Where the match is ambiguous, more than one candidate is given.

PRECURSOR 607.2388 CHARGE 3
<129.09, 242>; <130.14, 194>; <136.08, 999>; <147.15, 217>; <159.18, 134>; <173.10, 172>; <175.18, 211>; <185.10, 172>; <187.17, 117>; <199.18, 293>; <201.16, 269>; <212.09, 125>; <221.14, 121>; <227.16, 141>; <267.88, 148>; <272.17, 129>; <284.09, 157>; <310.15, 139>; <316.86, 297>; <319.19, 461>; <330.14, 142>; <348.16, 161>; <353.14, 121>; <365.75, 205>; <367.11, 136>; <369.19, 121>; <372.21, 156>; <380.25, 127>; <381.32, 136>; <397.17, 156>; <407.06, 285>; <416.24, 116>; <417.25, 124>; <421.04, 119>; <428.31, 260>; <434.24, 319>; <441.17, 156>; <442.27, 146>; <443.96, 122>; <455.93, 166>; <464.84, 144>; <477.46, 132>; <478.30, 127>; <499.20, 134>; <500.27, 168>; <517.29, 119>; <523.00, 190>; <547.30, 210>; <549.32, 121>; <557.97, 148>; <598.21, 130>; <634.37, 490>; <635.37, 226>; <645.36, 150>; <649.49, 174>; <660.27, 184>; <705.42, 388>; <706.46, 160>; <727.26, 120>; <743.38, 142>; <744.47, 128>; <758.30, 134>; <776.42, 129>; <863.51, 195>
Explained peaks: 175.18 y1 +R | 319.19 y3 +GS | 434.24 y4 +D | 547.30 y5 +I | 634.37 y6 +S | 705.42 y7 +A | 776.42 y8 +A | 863.51 y9 +S | 372.21 b5^2 | 523.00 b8^2 +LTS | 416.24 y4-18 | 417.25 y4-17 | 758.30 b6-98 | 635.37 y6 isotope | 706.46 y7 isotope
Possible sequences:
* S[+79.9663]RT[+79.9663]AS[+79.9663]LTSAASIDGSR | 85%
Intensity explained: 29%
Organism: Mus musculus
Measured neutral mass: 1818.695 Da

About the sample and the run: Origin (species): Mus musculus. The data come from Orbitrap Fusion Lumos. Fragment tolerance: 0.5 m/z.